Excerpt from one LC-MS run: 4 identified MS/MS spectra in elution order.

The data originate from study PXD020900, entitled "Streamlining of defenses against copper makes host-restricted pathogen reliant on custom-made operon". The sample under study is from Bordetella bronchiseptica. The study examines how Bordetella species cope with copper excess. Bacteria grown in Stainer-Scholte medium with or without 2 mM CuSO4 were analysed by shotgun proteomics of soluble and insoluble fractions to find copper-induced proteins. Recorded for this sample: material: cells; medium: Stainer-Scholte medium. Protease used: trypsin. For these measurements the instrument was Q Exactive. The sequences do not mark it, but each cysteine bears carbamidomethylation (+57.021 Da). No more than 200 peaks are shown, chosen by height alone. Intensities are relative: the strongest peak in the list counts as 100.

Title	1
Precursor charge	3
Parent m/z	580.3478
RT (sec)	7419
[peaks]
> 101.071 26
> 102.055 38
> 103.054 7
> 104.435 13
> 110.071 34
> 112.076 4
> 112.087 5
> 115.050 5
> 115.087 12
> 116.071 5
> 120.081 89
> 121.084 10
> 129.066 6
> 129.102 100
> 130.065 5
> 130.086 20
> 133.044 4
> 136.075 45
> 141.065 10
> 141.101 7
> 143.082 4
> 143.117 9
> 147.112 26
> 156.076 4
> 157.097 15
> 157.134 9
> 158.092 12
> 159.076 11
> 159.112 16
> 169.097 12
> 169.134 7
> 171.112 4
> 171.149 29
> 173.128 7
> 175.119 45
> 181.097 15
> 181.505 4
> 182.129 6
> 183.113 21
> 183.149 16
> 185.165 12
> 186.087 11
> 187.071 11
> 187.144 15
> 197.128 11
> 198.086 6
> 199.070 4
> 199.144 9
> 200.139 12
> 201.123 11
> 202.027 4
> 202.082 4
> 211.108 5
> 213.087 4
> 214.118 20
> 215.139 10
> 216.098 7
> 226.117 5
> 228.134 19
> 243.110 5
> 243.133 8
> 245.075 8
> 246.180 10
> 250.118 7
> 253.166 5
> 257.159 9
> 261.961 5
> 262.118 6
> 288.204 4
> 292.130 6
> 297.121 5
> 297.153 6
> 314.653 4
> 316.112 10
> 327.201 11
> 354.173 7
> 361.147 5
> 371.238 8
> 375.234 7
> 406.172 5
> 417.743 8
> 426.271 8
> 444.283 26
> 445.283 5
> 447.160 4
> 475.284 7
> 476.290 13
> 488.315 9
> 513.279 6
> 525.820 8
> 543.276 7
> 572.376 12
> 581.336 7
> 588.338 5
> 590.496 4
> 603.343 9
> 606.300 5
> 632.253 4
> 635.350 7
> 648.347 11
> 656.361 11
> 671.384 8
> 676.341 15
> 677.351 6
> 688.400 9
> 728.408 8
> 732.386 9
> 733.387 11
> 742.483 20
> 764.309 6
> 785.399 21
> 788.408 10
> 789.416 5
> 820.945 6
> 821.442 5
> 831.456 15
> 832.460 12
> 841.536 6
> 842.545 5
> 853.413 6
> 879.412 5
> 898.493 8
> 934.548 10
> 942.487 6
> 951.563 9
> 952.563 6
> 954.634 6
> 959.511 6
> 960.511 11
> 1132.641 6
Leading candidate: KVGEEIEIVGIKPTVK
How sure: very likely, 90%
Cleavage: one end was not made by the enzyme | Stretches of unproven order: K1-E5, G10-I11, P13-T14
Ions assigned:
- y1, 147.112
- y2, 246.180
- y4, 444.283
- y5, 572.376
- y7, 742.483
- y9, 954.634
- b5, 543.276
- b6, 656.361
- b7, 785.399
- b8, 898.493
- y1-18, 129.102
- y1-17, 130.086
- y4-18, 426.271
- b13-17^2+, 688.400
- E immonium, 102.055
- y4 M+1, 445.283

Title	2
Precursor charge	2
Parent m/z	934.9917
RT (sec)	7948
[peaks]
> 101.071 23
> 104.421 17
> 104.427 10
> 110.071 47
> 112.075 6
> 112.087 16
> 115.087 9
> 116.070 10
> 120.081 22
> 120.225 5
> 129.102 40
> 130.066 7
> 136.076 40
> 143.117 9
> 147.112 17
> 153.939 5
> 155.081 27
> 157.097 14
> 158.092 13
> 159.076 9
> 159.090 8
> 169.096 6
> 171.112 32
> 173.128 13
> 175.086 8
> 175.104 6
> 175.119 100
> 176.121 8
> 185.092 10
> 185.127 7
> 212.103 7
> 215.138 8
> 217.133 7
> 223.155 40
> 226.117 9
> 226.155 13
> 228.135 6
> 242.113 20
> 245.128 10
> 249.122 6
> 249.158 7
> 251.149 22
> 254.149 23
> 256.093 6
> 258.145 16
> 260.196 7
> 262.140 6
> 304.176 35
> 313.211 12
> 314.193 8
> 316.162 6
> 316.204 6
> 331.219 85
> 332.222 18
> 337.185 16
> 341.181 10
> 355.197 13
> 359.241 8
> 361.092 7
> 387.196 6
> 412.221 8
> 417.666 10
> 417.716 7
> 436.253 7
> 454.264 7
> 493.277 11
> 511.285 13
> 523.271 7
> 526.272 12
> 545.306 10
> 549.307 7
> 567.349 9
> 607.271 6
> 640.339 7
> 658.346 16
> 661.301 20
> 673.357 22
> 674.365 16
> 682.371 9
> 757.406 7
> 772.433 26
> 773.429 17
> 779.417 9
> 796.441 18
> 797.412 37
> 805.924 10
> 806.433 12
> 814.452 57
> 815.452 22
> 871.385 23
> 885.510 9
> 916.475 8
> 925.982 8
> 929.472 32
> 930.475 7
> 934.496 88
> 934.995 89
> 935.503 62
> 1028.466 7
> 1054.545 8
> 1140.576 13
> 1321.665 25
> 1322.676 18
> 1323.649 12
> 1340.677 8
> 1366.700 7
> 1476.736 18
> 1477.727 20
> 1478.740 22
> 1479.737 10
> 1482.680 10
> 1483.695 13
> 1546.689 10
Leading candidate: VASPGVTVIDDGTLPDRR as its M+1 isotope
How sure: very likely, 90%
Stretches of unproven order: V1-A2, T7-D10, G12-D16
Ions assigned:
- y1, 175.119
- y2, 331.219
- y7, 814.452
- y8, 929.472
- y14^2+, 757.406
- y15^2+, 805.924
- b2, 171.112
- b3, 258.145
- b4, 355.197
- b5, 412.221
- b6, 511.285
- b11, 1054.545
- y1-17, 158.092
- y2-18, 313.211
- y2-17, 314.193
- y4-17, 526.272
- y7-18, 796.441
- y10-17, 1140.576
- y12-17, 1340.677
- b4-18, 337.185
- b6-18, 493.277
- a2, 143.117
- precursor-17^2+, 925.982
- precursor^2+, 934.496
- internal SPG, 242.113
- internal PGV, 254.149
- internal SPGV, 341.181
- internal PGVTV, 454.264
- internal PGVTVI, 567.349
- R-17 immonium, 112.087
- y1 M+1, 176.121
- y2 M+1, 332.222
- y15^2+ M+1, 806.433
- y7 M+1, 815.452
- y8 M+1, 930.475
- precursor^2+ M+1, 934.995
- precursor^2+ M+2, 935.503

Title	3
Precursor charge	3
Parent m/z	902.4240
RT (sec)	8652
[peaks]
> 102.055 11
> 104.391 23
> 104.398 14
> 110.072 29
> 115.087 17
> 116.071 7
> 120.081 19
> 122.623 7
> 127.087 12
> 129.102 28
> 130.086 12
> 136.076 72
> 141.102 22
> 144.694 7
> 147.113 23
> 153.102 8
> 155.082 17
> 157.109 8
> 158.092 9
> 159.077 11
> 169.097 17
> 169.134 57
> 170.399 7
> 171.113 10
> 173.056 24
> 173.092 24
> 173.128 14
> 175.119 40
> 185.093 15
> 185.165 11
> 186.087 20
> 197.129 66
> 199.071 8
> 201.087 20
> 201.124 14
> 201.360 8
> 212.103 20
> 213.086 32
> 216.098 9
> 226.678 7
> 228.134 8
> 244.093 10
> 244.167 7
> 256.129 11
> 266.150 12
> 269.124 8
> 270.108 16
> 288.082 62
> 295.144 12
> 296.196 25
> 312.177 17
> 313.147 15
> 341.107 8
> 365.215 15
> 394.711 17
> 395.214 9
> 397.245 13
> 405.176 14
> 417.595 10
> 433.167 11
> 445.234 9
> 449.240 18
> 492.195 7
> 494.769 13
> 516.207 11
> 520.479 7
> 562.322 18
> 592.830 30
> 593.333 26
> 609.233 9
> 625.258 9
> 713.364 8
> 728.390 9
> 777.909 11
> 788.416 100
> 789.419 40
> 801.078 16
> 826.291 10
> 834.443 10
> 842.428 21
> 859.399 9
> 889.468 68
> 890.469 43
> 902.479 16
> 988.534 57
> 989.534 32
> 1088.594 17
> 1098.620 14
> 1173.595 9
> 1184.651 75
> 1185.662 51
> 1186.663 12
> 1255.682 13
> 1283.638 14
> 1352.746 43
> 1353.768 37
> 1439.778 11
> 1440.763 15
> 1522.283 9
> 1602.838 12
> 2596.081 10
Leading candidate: DGDAGPNTGGMGAYSPAPVVTPELHHR as its M+2 isotope
How sure: very likely, 85%
Close rivals: DGDAGPN(+0.98)TGGMGAYSPAPVVTPELHHR as its M+1 isotope (long shot, 15%)
The extra dalton could be deamidation or an isotope peak.
Stretches of unproven order: D1-G2, A4-A13, P18-V19, P22-E23
Ions assigned for the first candidate:
- y1, 175.119
- y2, 312.177
- y3, 449.240
- y4, 562.322
- y6, 788.416
- y6^2+, 394.711
- y7, 889.468
- y7^2+, 445.234
- y8, 988.534
- y8^2+, 494.769
- y10, 1184.651
- y10^2+, 592.830
- y11, 1255.682
- y12, 1352.746
- y13, 1439.778
- y14, 1602.838
- b2, 173.056
- b3, 288.082
- y1-18, 157.109
- y1-17, 158.092
- b4-18, 341.107
- b7-18, 609.233
- internal GP-28, 127.087
- internal PA-28, 141.102
- internal GP, 155.082
- internal TG, 159.077
- internal PA, 169.097
- internal PV-28, 169.134
- internal VT-28, 173.128
- internal SP, 185.093
- internal PV, 197.129
- internal VT, 201.124
- internal PN, 212.103
- internal NT, 216.098
- internal GDA, 244.093
- internal SPA, 256.129
- internal PAP, 266.150
- internal GPN, 269.124
- internal PVV, 296.196
- internal PAPV, 365.215
- internal PVVT, 397.245
- E immonium, 102.055
- H immonium, 110.072
- Y immonium, 136.076
- y6^2+ M+1, 395.214
- y10^2+ M+1, 593.333
- y6 M+1, 789.419
- y7 M+1, 890.469
- y8 M+1, 989.534
- y10 M+1, 1185.662
- y10 M+2, 1186.663

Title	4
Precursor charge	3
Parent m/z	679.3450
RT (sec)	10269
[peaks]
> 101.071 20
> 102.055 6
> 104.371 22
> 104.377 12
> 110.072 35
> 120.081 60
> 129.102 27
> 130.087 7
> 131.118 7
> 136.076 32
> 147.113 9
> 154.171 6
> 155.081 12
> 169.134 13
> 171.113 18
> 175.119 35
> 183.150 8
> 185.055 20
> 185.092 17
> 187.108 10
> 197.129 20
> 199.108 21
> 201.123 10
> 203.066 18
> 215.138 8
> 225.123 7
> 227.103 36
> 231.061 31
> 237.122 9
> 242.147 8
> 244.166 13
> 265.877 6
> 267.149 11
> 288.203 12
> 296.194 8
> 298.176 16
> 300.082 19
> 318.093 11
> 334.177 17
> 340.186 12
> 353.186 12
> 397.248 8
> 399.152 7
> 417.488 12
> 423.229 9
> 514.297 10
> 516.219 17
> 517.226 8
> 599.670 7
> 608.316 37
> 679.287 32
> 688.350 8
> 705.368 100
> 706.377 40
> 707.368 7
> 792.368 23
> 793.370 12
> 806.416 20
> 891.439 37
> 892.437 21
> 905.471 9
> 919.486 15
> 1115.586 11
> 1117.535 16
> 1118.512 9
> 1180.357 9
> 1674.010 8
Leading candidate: TNYHYIVPELTPGQTFR
How sure: near certain, 99%
Cleavage: one end was not made by the enzyme | Stretches of unproven order: T1-H4, Y5-I6, P8-E9, G13-Q14, T15-F16
Ions assigned:
- y1, 175.119
- y3, 423.229
- y5, 608.316
- y6, 705.368
- y6^2+, 353.186
- y7, 806.416
- y8, 919.486
- b4, 516.219
- b6, 792.368
- b7, 891.439
- b9, 1117.535
- y4-18^2+, 267.149
- y6-17, 688.350
- internal PG, 155.081
- internal VP-28, 169.134
- internal TP-28, 171.113
- internal VP, 197.129
- internal TP, 199.108
- internal LT, 215.138
- internal PE, 227.103
- internal PEL, 340.186
- Q immonium, 101.071
- E immonium, 102.055
- H immonium, 110.072
- F immonium, 120.081
- Y immonium, 136.076
- b4 M+1, 517.226
- y6 M+1, 706.377
- b6 M+1, 793.370
- b7 M+1, 892.437